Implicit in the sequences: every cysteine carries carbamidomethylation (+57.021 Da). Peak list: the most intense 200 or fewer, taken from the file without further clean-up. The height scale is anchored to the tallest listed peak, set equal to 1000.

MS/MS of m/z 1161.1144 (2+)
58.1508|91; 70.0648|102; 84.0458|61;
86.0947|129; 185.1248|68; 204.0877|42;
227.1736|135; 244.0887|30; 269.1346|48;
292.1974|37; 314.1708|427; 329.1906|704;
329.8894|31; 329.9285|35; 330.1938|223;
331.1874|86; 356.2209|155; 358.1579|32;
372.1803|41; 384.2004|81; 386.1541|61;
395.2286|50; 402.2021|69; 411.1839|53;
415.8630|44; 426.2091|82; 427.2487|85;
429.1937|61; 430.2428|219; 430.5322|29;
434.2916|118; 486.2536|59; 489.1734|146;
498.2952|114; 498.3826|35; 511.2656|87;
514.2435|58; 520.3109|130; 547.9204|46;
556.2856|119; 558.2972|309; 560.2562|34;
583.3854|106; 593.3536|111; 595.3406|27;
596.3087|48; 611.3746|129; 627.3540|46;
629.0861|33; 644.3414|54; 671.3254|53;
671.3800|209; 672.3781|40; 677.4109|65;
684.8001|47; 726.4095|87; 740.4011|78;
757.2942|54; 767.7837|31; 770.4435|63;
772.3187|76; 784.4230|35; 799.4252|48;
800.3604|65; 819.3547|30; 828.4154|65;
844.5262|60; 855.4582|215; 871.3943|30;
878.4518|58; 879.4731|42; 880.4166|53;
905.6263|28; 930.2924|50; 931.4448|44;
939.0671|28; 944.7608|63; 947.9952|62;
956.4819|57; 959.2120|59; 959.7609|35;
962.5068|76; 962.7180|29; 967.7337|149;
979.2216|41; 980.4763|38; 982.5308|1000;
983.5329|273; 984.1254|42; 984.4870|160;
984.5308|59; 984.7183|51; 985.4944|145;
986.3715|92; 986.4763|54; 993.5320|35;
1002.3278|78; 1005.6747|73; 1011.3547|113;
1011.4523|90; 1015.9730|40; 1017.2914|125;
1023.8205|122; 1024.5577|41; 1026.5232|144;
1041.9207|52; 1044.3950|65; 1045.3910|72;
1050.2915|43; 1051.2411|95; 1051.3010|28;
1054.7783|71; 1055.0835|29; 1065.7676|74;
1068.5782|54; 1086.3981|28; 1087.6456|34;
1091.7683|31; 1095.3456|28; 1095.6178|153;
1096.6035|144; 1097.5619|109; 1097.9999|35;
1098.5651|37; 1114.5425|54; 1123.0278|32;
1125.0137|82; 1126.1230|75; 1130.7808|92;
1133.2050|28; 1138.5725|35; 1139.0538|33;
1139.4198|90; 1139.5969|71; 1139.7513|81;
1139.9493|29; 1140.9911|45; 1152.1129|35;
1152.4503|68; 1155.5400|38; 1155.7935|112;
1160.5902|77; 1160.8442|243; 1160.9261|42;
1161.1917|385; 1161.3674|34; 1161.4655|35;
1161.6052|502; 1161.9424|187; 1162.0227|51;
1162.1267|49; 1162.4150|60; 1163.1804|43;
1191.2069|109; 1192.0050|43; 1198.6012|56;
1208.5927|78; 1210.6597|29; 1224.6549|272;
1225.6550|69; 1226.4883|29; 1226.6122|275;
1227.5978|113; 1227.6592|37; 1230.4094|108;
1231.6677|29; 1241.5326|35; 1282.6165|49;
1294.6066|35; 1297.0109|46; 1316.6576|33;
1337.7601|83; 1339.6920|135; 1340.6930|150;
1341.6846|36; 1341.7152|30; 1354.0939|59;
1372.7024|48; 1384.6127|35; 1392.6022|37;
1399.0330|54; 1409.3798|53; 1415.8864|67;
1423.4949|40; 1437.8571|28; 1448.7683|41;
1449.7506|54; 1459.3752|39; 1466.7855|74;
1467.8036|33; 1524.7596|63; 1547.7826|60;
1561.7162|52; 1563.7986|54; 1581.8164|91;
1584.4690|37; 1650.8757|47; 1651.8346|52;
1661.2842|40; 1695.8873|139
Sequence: LEALEALDELELPDVIQTPGR (confidence 99%)
Mods: none | Formula: C102H169N25O36 | Error: -0.8 ppm | Intensity explained: 36% | Backbone bonds with an ion: 13 of 20 | Protein match: ABC transporter permease (sufB, I3R2U1) | Location: 32-52 | Taxon: Haloferax mediterranei | Measured neutral mass: 2320.214 Da
Ion assignments:
y3 329.19
y4 430.24
y5 558.30
y6 671.38
y7 770.44
y9 982.53
y10 1095.62
y11 1224.65
y12 1337.76
y13 1466.79
y14 1581.82
y17++ 948.00
b3 314.17
b4 427.25
b8 855.46
b9 984.49
b10 1097.56
b11 1226.61
b12 1339.69
b15 1650.88
y13-H2O 1448.77
y13-NH3 1449.75
y14-H2O 1563.80
b11-H2O 1208.59
precursor-H2O++ 1152.11
int(LDE) 358.16
immonium P 70.06
immonium L/I 86.09
y3 isotope 330.19
y6 isotope 672.38
y9 isotope 983.53
y9 2nd isotope 984.53
b9 isotope 985.49
b10 isotope 1098.57
y11 isotope 1225.66
b12 isotope 1340.69

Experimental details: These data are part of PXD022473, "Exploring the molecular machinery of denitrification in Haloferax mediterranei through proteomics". The sample analysed here came from Haloferax mediterranei ATCC 33500. Proteolysis: trypsin. The fragments were produced by CID.